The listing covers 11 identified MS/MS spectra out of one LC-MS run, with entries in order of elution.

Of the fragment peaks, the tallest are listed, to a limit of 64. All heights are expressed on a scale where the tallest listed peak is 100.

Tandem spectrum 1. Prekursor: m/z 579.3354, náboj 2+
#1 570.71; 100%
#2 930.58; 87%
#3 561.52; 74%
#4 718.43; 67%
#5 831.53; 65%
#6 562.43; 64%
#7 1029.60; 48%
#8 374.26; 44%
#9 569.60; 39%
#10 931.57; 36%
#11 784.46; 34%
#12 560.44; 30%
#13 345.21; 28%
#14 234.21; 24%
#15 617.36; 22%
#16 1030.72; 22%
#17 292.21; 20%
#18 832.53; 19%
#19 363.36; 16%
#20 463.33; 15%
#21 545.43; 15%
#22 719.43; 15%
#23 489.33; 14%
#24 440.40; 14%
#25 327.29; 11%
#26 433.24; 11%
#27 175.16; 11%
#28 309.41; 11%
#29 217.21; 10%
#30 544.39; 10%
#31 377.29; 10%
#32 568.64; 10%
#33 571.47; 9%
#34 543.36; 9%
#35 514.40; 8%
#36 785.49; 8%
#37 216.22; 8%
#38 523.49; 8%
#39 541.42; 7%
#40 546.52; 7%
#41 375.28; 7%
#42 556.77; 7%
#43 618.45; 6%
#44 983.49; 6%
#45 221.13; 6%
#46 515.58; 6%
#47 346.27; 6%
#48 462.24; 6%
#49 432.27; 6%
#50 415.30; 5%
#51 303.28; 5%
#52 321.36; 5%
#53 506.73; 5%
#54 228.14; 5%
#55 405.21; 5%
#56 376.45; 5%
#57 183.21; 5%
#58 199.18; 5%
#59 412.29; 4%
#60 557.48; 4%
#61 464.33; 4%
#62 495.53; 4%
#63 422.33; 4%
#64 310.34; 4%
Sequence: KVVLTQDAQR
Confidence: confident
Runners-up: nothing close
Interpreted peaks: precursor-H2O^2 at 570.71, y8 at 930.58, y6 at 718.43, y7 at 831.53, y9 at 1029.60, y3 at 374.26, y8 iso1 at 931.57, b7 at 784.46, y5 at 617.36, y9 iso1 at 1030.72, y7 iso1 at 832.53, y6 iso1 at 719.43, y4 at 489.33, b4 at 440.40, b3 at 327.29, y1 at 175.16, y5^2 or b3-H2O at 309.41, b7 iso1 at 785.49, b5-H2O at 523.49, b5 at 541.42, y3 iso1 at 375.28, y5 iso1 at 618.45, b9 at 983.49, y2 at 303.28, b2 at 228.14, b4-H2O at 422.33

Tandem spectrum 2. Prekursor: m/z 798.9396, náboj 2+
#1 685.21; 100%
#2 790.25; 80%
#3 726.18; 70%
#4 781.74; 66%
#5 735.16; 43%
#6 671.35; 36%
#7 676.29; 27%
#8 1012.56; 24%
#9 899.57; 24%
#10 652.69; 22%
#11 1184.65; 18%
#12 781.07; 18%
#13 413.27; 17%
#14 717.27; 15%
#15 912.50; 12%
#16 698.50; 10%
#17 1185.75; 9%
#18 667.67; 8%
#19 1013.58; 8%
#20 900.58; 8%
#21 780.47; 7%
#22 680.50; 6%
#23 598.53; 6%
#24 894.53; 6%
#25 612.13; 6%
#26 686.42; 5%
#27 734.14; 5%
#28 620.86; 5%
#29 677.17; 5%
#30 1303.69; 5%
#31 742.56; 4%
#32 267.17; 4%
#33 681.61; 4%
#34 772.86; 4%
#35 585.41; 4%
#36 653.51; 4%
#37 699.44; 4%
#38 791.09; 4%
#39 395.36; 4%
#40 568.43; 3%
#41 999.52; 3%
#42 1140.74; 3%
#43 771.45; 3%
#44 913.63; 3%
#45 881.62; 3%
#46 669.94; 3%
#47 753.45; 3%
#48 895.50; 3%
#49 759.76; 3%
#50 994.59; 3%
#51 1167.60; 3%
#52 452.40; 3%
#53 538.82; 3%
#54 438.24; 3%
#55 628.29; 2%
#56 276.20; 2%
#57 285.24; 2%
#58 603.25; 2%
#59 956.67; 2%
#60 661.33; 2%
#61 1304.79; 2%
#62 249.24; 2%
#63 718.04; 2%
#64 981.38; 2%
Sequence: IDNNKLTISGKHEK
Confidence: confident
Runners-up: nothing close
Interpreted peaks: y12^2 or y6 at 685.21, precursor-H2O^2 at 790.25, b13^2 at 726.18, y9 at 1012.56, y8 at 899.57, b11 at 1184.65, y3 at 413.27, b8 at 912.50, b6 at 698.50, b11 iso1 at 1185.75, y9 iso1 at 1013.58, y8 iso1 at 900.58, y7-H2O at 780.47, b6-H2O at 680.50, b8-H2O at 894.53, b12-H2O at 1303.69, y13^2 at 742.56, b5 at 585.41, b6 iso1 at 699.44, b5-NH3 at 568.43, b9 at 999.52, y10 at 1140.74, a7 at 771.45, b8 iso1 at 913.63, y9-H2O at 994.59, b11-NH3 at 1167.60, y2 at 276.20

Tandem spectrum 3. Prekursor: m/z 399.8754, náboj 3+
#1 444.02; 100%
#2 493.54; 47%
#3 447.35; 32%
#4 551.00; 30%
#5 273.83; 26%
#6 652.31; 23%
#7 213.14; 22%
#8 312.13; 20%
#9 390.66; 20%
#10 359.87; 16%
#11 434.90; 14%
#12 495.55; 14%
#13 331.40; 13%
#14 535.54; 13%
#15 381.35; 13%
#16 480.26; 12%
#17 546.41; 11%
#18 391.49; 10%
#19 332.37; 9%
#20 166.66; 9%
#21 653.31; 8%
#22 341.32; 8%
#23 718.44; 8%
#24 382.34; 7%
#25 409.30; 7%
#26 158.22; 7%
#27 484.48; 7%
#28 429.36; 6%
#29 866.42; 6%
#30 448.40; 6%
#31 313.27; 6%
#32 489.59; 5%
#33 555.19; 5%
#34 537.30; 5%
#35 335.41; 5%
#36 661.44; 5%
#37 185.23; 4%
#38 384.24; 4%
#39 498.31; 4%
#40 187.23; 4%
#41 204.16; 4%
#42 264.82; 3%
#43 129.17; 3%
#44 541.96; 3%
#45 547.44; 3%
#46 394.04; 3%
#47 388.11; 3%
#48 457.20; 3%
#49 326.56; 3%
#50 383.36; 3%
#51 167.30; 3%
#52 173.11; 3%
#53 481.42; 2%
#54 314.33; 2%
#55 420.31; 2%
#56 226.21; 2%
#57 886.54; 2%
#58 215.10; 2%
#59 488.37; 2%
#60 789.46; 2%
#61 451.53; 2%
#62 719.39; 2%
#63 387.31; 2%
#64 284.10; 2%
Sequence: PDVPAGDVDKGK
Confidence: confident
Runners-up: nothing close
Interpreted peaks: y9^2 at 444.02, y10^2 at 493.54, y4 at 447.35, y11^2 at 551.00, y5^2 at 273.83, b7 at 652.31, b2 at 213.14, b3 at 312.13, y7^2 at 359.87, y9-H2O^2 at 434.90, y6^2 at 331.40, a4 at 381.35, b5 at 480.26, y5 at 546.41, y3^2 at 166.66, b7 iso1 at 653.31, y7 at 718.44, b4 at 409.30, y4-H2O at 429.36, b9 at 866.42, y4 iso1 at 448.40, b6 at 537.30, y6 at 661.44, a2 at 185.23, y2 at 204.16, y1-H2O at 129.17, y5 iso1 at 547.44, b5 iso1 at 481.42, y9 at 886.54, y8 at 789.46, y7 iso1 at 719.39

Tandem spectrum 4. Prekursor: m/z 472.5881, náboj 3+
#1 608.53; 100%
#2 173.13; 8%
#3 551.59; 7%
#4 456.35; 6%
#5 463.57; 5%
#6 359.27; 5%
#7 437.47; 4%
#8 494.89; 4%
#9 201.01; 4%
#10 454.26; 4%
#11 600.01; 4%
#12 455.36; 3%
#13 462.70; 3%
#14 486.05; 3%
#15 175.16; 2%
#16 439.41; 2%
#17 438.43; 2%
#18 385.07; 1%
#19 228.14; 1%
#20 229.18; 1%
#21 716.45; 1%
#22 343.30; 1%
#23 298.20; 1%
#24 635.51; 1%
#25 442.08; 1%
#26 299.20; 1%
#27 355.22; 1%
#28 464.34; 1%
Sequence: SINLDNKEQVQK
Confidence: probable
Runners-up: nothing close
Interpreted peaks: y10^2 at 608.53, a2 at 173.13, y9^2 at 551.59, y7^2 at 437.47, y8^2 at 494.89, b2 at 201.01

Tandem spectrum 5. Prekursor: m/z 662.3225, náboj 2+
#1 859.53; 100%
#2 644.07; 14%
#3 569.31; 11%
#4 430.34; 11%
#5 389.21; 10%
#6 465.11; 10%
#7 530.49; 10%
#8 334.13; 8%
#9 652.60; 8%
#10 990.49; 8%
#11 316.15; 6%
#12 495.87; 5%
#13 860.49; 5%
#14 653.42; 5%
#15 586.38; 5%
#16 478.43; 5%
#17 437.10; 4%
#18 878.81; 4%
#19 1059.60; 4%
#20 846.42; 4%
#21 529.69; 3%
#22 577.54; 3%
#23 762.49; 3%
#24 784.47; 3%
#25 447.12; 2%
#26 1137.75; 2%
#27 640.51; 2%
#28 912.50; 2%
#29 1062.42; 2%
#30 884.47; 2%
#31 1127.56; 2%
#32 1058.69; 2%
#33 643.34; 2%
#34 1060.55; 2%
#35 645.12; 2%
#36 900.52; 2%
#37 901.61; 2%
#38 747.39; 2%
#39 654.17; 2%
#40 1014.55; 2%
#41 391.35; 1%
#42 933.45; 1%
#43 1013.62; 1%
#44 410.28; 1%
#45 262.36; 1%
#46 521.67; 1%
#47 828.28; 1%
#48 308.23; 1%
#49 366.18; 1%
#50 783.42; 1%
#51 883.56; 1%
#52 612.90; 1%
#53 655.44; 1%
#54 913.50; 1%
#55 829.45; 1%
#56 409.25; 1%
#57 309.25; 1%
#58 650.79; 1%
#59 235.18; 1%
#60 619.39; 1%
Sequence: VSFMPGQVSESR
Confidence: confident
Runners-up: nothing close
Interpreted peaks: y8 at 859.53, y10^2 at 569.31, y8^2 at 430.34, b4 at 465.11, b3 at 334.13, y9 at 990.49, b3-H2O at 316.15, y9^2 at 495.87, y8 iso1 at 860.49, y4 at 478.43, b8 at 846.42, y5 at 577.54, y7 at 762.49, b4-H2O at 447.12, y10 at 1137.75, b10 at 1062.42

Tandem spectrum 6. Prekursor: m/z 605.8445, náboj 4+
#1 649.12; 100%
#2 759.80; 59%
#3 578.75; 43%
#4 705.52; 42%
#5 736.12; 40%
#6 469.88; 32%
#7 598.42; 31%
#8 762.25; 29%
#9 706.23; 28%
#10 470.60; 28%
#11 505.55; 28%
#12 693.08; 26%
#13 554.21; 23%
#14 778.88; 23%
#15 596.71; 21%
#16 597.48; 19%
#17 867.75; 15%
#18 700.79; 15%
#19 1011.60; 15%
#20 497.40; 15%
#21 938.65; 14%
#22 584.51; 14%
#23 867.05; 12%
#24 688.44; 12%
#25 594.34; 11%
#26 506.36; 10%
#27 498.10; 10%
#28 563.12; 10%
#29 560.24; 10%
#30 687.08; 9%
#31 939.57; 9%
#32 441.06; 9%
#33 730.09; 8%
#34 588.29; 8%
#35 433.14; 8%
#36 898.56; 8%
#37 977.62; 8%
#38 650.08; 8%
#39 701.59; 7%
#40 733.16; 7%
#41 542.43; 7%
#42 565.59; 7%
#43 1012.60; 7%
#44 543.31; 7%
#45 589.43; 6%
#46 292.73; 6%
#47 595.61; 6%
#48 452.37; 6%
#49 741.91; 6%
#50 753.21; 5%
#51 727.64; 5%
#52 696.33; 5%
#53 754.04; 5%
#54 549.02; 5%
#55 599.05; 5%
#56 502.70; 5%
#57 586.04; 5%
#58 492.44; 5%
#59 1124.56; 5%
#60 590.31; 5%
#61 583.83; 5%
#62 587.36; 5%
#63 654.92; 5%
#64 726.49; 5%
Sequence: SGAENTKPILITWAPDAAPIKVK
Confidence: confident
Runners-up: nothing close
Interpreted peaks: y12^2 at 649.12, y21^3 at 759.80, y16^3 at 578.75, y13^2 at 705.52, y20^3 at 736.12, y9^2 at 469.88, y11^2 at 598.42, y14^2 at 762.25, y10^2 at 505.55, y19^3 at 693.08, y22^3 at 778.88, b10 at 1011.60, y9 at 938.65, y5 at 584.51, y16^2 at 867.05, b7 at 688.44, b11^2 at 563.12, b6 at 560.24, y9 iso1 at 939.57, b9 at 898.56, b10 iso1 at 1012.60, b14^2 at 741.91, b11 at 1124.56, y7 at 726.49

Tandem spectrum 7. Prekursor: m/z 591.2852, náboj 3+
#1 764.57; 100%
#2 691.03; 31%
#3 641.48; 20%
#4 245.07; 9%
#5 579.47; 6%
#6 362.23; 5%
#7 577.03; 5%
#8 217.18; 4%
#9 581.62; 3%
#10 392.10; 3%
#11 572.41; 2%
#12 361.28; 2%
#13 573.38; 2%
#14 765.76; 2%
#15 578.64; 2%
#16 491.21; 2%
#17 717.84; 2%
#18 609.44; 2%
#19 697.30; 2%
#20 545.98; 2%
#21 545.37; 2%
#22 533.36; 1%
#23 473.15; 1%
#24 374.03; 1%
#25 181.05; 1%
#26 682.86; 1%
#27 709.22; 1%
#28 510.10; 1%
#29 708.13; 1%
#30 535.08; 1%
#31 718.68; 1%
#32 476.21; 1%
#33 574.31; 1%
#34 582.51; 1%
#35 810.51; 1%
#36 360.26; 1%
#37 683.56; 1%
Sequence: DEFVESLAEAYQKDK
Confidence: probable
Runners-up: nothing close
Interpreted peaks: y13^2 at 764.57, y12^2 at 691.03, y11^2 at 641.48, b2 at 245.07, y10^2 at 577.03, a2 at 217.18, b3 at 392.10

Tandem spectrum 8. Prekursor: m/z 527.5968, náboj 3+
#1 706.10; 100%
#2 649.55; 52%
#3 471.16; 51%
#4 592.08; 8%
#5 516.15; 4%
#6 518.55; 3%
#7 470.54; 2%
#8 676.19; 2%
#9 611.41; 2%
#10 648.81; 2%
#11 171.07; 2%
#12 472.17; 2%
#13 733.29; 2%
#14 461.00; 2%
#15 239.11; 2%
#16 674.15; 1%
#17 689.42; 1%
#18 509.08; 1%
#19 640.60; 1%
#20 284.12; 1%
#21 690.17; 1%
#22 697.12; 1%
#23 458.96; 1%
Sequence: GLLDM[Oxidation]DFLDDVRR
Confidence: probable
Runners-up: nothing close
Interpreted peaks: y11^2 at 706.10, y10^2 at 649.55, y11^3 at 471.16, y9^2 at 592.08, b2 at 171.07

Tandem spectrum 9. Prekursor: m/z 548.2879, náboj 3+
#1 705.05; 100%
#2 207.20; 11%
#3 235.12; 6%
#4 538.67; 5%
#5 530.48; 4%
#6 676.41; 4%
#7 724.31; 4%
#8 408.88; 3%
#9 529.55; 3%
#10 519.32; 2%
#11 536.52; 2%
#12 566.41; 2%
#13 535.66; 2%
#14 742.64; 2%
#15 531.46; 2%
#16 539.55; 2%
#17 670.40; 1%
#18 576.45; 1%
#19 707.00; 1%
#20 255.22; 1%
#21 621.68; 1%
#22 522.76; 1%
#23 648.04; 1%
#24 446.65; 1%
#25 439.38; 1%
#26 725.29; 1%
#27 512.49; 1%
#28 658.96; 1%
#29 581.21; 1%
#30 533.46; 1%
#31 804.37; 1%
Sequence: SFGGYVTDIKEWIK
Confidence: probable
Runners-up: nothing close
Interpreted peaks: y12^2 at 705.05, a2 at 207.20, b2 at 235.12, y11^2 at 676.41, y6^2 at 408.88, y13^3 at 519.32

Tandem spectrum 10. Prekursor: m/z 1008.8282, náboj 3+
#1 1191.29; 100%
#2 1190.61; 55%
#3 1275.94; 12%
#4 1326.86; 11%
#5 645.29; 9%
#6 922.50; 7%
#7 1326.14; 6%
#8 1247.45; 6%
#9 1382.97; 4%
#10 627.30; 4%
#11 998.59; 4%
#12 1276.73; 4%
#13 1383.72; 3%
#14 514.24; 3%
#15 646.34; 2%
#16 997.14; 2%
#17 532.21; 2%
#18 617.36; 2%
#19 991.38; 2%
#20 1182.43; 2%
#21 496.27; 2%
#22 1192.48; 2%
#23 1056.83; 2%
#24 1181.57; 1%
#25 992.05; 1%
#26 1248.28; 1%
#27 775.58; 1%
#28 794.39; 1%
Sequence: MEITGIPTAEGEVFGPEMTPLKQEEYK
Confidence: probable
Runners-up: nothing close
Interpreted peaks: y21^2 at 1190.61, y23^2 at 1275.94, b6 at 645.29, y25^3 at 922.50, y24^2 at 1326.14, y22^2 at 1247.45, y25^2 at 1382.97, b6-H2O at 627.30, b5-H2O at 514.24, b6 iso1 at 646.34, b5 at 532.21

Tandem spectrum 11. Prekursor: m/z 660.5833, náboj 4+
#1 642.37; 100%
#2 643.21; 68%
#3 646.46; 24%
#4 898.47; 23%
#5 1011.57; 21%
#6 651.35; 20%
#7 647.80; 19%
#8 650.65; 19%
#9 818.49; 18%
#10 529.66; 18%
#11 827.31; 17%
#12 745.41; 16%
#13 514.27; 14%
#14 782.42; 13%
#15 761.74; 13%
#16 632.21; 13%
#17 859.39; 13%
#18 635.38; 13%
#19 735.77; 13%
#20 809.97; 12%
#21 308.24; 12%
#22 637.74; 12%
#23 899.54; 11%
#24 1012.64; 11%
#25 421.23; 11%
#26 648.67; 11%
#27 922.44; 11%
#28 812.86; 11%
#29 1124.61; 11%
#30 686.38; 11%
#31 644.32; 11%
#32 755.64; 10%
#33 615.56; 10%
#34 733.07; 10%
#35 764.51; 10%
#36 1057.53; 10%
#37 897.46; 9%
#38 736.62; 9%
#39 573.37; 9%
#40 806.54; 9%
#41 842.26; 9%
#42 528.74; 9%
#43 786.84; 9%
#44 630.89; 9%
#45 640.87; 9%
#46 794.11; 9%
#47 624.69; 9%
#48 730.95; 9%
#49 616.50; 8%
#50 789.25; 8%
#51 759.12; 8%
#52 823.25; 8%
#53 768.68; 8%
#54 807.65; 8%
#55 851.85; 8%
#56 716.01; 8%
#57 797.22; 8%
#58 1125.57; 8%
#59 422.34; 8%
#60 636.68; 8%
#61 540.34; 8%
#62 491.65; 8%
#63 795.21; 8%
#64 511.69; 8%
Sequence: DAAVEATDKAEFQIEVDAYEAILK
Confidence: confident
Runners-up: nothing close
Interpreted peaks: b14^2 or a8 at 745.41, b16^2 at 859.39, b15^2 at 809.97, y8 at 922.44, y5 at 573.37, y9^2 at 511.69

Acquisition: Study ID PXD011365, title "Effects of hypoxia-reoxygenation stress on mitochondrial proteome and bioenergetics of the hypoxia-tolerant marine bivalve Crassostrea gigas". The specimen is from Magallana gigas. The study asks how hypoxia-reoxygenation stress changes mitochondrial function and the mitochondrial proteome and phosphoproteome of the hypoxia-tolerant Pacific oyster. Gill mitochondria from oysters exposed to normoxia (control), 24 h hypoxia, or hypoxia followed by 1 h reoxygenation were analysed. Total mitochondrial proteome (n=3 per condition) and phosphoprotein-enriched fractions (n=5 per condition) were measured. Experimental condition: material: gill mitochondria. The protease used was trypsin. Ion dissociation was performed by CID. The fragment scans are low resolution (about ±0.5 m/z).